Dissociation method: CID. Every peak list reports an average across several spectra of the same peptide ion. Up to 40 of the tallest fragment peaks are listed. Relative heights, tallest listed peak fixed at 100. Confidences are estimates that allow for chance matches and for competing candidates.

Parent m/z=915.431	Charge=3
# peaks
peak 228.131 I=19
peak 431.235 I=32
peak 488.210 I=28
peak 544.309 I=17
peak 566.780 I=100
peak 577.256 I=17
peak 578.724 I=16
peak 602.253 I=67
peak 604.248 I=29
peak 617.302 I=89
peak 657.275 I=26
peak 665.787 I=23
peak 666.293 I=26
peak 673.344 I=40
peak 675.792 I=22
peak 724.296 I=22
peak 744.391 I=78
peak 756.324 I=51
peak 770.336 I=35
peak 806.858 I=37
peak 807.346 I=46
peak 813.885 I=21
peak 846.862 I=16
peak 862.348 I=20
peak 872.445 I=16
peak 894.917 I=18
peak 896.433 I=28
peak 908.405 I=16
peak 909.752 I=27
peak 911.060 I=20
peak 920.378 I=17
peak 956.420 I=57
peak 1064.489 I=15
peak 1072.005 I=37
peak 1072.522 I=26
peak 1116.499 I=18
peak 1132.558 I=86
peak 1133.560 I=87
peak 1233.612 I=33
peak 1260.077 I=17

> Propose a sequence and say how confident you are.
NLMENPAWYTQYTPYQAEIAQGR (99%)

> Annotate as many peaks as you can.
b2 at 228.13, y4 at 431.24, b4 at 488.21, y5 at 544.31, y10++ at 566.78, b5 at 602.25, y11++ at 617.30, y6 at 673.34, y7 at 744.39, b7 at 770.34, y8 at 872.45, y15++ at 894.92, p-NH3+++ at 909.75, b8 at 956.42, y18++ at 1072.01, y18++ M+1 at 1072.52, y10 at 1132.56, y10 M+1 at 1133.56, y11 at 1233.61

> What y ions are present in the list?
y4, y5, y6, y7, y8, y10, y11, y15 and y18.

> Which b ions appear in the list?
b2, b4, b5, b7 and b8.